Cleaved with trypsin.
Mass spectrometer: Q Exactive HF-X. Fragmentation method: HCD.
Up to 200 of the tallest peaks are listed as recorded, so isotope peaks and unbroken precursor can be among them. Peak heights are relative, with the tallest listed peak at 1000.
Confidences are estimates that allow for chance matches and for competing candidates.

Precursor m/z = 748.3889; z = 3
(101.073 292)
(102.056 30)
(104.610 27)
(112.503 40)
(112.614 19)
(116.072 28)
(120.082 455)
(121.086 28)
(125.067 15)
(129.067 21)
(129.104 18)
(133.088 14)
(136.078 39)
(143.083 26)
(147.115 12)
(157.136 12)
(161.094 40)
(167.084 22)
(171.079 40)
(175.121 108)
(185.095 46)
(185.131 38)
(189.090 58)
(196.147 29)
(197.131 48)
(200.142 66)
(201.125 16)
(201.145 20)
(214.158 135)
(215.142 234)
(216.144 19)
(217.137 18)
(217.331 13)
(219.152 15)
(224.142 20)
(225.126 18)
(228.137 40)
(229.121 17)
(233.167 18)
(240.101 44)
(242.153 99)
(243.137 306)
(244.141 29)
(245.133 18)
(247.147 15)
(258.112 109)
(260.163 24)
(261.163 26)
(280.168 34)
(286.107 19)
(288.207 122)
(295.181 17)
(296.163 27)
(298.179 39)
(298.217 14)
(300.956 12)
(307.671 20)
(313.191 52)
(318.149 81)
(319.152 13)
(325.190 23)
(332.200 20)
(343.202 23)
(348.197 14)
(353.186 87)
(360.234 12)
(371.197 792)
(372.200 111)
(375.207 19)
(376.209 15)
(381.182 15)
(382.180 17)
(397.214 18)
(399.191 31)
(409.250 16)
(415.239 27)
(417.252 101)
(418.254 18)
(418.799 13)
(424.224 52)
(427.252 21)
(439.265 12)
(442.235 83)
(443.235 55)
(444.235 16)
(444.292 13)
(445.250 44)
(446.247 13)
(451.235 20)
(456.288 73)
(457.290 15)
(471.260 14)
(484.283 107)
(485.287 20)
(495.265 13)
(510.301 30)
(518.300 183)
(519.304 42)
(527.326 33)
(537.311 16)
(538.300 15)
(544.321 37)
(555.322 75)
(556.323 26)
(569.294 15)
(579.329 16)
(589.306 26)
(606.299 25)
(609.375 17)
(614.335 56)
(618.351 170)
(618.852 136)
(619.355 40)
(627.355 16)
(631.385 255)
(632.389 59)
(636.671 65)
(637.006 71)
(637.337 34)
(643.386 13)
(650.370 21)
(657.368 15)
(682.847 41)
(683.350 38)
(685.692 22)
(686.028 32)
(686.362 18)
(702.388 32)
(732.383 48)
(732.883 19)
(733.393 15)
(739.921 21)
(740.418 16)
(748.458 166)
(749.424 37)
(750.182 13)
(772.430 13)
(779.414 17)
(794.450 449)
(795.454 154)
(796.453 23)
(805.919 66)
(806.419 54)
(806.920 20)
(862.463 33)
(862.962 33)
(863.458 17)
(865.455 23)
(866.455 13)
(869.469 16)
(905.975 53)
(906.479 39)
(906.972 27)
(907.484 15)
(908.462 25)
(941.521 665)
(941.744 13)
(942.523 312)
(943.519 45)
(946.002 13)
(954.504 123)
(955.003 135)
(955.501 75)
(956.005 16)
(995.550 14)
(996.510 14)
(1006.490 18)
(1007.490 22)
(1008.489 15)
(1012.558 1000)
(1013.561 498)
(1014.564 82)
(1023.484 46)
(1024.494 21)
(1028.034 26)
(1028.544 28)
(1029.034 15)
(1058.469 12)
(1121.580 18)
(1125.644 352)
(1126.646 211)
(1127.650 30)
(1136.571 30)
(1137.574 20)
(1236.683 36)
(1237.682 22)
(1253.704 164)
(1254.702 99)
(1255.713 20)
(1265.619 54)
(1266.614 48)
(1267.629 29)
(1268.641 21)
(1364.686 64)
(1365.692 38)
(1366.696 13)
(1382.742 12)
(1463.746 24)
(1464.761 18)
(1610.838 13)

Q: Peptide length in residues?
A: Residue count: 19.

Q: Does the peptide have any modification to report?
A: No, none to report.

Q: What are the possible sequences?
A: STFPSLFVVELDEEAKFER
Probability: 99%
Other candidates: -

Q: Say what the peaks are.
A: 120.08 -> imm F, 955.00 -> y16++ M+1, 954.50 -> y16++, 175.12 -> y1, 318.15 -> b3-H2O, 955.50 -> y16++ M+2, 637.01 -> y16+++ M+1, 805.92 -> y13++, 636.67 -> y16+++, 1364.69 -> y11, 189.09 -> b2, 806.42 -> y13++ M+1, 1265.62 -> y10, 905.98 -> y15++, 732.38 -> y12++, 1266.61 -> y10 M+1, 1023.48 -> y8, 682.85 -> y11++, 171.08 -> b2-H2O, 161.09 -> a2, 906.48 -> y15++ M+1, 683.35 -> y11++ M+1, 1365.69 -> y11 M+1, 637.34 -> y16+++ M+2, 862.46 -> y14++, 862.96 -> y14++ M+1, 686.03 -> y17+++ M+1, 1136.57 -> y9, 102.06 -> imm E, 121.09 -> imm F M+1, 1028.54 -> y17++ M+1, 1028.03 -> y17++, 908.46 -> y7, 1463.75 -> y12, 685.69 -> y17+++, 650.37 -> y5, 1024.49 -> y8 M+1, 1137.57 -> y9 M+1, 806.92 -> y13++ M+2, 451.24 -> y3, 732.88 -> y12++ M+1, 686.36 -> y17+++ M+2, 1464.76 -> y12 M+1, 779.41 -> y6, 863.46 -> y14++ M+2, 956.01 -> y16++ M+3, 579.33 -> y4, 1610.84 -> y13, 1366.70 -> y11 M+2, 319.15 -> b3-H2O M+1